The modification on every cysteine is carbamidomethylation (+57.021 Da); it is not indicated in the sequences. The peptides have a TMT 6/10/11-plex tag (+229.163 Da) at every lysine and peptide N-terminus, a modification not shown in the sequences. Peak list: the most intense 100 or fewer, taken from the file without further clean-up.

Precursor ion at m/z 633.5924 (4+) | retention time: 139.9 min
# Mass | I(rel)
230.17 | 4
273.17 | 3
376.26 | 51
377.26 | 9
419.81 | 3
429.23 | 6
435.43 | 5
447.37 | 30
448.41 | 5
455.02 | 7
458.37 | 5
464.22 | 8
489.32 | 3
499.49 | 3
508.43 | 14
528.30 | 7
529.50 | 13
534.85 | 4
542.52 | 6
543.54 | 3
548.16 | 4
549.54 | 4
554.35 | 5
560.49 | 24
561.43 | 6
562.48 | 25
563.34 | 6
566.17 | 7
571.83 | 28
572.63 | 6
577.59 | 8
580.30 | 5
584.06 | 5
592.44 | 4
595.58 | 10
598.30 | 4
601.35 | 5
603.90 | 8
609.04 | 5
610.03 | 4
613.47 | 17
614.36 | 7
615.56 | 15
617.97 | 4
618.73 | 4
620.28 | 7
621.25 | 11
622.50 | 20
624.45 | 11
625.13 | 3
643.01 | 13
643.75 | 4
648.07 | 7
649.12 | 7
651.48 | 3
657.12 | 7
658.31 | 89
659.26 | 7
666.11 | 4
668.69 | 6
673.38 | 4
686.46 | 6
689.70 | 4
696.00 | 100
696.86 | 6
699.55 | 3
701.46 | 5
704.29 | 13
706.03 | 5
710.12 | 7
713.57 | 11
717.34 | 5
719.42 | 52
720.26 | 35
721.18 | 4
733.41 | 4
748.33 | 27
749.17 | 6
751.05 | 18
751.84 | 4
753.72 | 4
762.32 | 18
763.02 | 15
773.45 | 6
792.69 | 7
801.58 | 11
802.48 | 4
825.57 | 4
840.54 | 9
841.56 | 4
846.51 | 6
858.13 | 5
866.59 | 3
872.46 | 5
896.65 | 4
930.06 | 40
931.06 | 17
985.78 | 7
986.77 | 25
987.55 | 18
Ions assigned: 376.26 [y1] | 930.06 [b14++] | 447.37 [y2] | 986.77 [b15++] | 560.49 [y3] | 751.05 [b11++] | 624.45 [b3] | 801.58 [y5] | 377.26 [y1 M+1] | 561.43 [y3 M+1] | 448.41 [y2 M+1] | 802.48 [y5 M+1]
Call: HAWCGGNFLEVTEQILAK, near certain
Modifications: only the fixed ones
Calculated mass: 2530.3408 Da
Mass error: -0.1 ppm
Explained intensity: 20%
Organism: Homo sapiens
Neutral mass: 2530.340 Da

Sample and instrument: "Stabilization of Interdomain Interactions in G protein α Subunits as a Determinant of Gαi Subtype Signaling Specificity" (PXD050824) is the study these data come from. The sample material stems from Homo sapiens. The proteins had been digested by trypsin. Setup: Orbitrap Fusion, CID. MS2 resolution: low (0.5 m/z tolerance).